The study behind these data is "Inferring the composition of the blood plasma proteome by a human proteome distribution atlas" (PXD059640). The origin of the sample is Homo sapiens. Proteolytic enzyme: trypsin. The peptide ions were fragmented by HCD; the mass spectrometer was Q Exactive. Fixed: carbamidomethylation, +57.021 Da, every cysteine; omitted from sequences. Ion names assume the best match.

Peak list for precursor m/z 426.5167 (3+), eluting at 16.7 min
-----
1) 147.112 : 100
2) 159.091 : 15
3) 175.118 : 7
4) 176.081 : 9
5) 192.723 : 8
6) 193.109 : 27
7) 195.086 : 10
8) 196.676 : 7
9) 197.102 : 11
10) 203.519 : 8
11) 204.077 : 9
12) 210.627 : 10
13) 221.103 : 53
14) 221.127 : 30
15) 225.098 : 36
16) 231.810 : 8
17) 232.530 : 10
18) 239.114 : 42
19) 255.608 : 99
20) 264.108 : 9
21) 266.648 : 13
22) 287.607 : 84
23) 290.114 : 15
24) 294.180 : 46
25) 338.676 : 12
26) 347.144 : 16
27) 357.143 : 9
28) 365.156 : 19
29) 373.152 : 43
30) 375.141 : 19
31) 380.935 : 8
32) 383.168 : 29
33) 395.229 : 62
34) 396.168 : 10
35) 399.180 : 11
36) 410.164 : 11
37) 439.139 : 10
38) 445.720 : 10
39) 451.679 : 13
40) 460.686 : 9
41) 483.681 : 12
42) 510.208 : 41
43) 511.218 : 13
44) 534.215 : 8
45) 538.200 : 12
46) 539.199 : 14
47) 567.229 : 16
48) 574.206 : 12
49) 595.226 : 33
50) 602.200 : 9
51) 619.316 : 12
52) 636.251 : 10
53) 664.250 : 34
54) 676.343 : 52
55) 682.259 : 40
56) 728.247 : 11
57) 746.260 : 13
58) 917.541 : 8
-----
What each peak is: 147.112 is y1 | 294.180 is y2 | 395.229 is y3 | 266.648 is y4^2 | 619.316 is y5 | 676.343 is y6 | 338.676 is y6^2 | 439.139 is b4 | 602.200 is b5 | 746.260 is b7 | 221.103 is b2-64 | 375.141 is b4-64 | 538.200 is b5-64 | 595.226 is b6-64 | 682.259 is b7-64 | 728.247 is b7-18 | 483.681 is b9-18^2 | 574.206 is a5 | 383.168 is GSHT internal
Peptide: HM[+15.9949]N[-17.0265]GYGSHTFK
Confidence in the match: 0.70
Observed mass: 1276.528 Da